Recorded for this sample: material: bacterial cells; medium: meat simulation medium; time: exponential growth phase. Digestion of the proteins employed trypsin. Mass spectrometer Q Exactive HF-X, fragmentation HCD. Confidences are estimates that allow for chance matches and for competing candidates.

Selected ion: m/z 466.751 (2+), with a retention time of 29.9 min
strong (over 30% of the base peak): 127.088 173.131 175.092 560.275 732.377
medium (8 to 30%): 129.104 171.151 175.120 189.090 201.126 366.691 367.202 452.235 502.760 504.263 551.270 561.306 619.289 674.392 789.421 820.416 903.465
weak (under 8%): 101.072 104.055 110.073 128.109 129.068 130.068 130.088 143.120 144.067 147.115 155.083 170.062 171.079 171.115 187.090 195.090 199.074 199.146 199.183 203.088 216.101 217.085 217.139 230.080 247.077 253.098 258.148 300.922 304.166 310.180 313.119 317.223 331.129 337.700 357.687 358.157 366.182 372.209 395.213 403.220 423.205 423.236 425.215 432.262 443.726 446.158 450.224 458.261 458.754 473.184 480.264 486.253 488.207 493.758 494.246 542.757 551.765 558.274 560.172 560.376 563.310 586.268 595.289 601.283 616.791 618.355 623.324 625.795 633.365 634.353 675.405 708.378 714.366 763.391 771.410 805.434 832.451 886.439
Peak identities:
m/z 147.12: y_1
m/z 310.18: y_2
m/z 367.20: y_3
m/z 504.26: y_4
m/z 619.29: y_5
m/z 732.38: y_6
m/z 366.69: y_6^2+
m/z 423.24: y_7^2+
m/z 201.13: b_2
m/z 623.32: b_6
m/z 129.10: y_1-H2O
m/z 130.09: y_1-NH3
m/z 486.25: y_4-H2O
m/z 601.28: y_5-H2O
m/z 714.37: y_6-H2O
m/z 357.69: y_6-H2O^2+
m/z 173.13: a_2
m/z 358.16: internal HGY
m/z 366.18: internal IDH
m/z 423.21: internal IDHG
m/z 473.18: internal DHGY
m/z 110.07: immonium H
First choice: SIIDHGYK
Confidence: very strong, 99%
PTMs: none
Formula: C42H65N11O13
Theoretical neutral mass: 931.4763 Da
Share of listed intensity explained: 37%
Cleavages seen: 7 of 7